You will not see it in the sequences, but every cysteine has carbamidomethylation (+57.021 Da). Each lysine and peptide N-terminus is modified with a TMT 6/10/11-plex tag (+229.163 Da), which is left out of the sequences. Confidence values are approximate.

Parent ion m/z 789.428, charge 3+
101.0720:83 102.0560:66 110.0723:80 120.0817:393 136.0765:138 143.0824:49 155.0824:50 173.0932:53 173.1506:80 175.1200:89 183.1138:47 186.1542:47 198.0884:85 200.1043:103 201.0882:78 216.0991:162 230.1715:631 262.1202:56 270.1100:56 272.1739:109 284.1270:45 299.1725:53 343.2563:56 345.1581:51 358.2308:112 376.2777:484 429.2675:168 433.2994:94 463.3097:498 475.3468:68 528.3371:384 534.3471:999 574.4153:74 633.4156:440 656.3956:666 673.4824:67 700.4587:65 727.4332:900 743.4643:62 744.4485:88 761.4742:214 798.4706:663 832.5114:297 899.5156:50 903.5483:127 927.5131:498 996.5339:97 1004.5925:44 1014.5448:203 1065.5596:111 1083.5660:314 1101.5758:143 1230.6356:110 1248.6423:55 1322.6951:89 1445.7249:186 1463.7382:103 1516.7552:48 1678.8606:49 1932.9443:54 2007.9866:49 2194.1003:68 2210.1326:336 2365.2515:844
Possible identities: {"QAVQAAESSFNTAAQVASK": "confident"}
Mods: only the fixed ones; Formula: C96[13C]8H170N26[15N]2O34; Theoretical neutral mass: 2365.2643 Da; Intensity explained: 78%; Cleavages seen: 18 of 18; Source protein: Phasin (PHA-granule associated protein) (phaP4, Q0JZM1); Residues: 156-174
Interpreted peaks: 534.3471 = y3+, 727.4332 = b5+, 656.3956 = b4+, 798.4706 = b6+, 230.1715 = tag ion, 463.3097 = y2+, 927.5131 = b7+, 376.2777 = y1+, 633.4156 = y4+, 120.0817 = Imm-F, 528.3371 = b3+, 1083.5660 = b9-H2O+, 832.5114 = y6+, 761.4742 = y5+, 1014.5448 = b8+, 1445.7249 = b12-H2O+, 429.2675 = b2+, 216.0991 = NT internal, 1101.5758 = b9+, 903.5483 = y7+, 358.2308 = b1+, 1230.6356 = b10-H2O+, 1463.7382 = b12+, 200.1043 = QA internal, 996.5339 = b8-H2O+, 744.4485 = y5-NH3+, 198.0884 = NT-H2O internal, 101.0720 = Imm-Q, 201.0882 = AE internal, 102.0560 = Imm-E, 743.4643 = y5-H2O+, 262.1202 = FN internal, 1248.6423 = b10+, 299.1725 = AVQ internal, 173.0932 = TA internal, 155.0824 = TA-H2O internal, 899.5156 = a7+, 143.0824 = AA internal, 1516.7552 = b13-H2O+, 1004.5925 = y8+

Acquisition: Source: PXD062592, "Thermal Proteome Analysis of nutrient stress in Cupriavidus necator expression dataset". The analysed material came from Cupriavidus necator H16. Experimental condition: strain: H16; material: cells. The protein sample was treated with trypsin for digestion. Mass spectrometer: Q Exactive. Note that fragments of known charge are reported as if singly charged.